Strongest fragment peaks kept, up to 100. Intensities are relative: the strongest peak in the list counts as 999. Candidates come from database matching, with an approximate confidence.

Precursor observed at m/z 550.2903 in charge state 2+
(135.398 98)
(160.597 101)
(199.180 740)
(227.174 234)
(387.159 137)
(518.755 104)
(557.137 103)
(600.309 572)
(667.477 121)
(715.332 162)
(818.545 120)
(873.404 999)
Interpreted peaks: 600.309 [y6] | 715.332 [y7] | 873.404 [y9] | 227.174 [b2] | 199.180 [a2]
Possible peptides:
#1 LISADPNGANK - 90%
Molecular formula: C46H78N14O17; Calculated mass: 1098.5669 Da; Cleavages seen: 3 of 10; Neutral mass: 1098.566 Da

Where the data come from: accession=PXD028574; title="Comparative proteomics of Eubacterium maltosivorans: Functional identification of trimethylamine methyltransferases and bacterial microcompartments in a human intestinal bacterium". Species of origin: Eubacterium maltosivorans. Conditions of this sample: material: cells; medium: basal medium with 2.5 g/L peptone and 2.5 g/L yeast extract; time: late exponential phase. Protease: trypsin. Fragmentation: HCD; instrument: Orbitrap Exploris 480.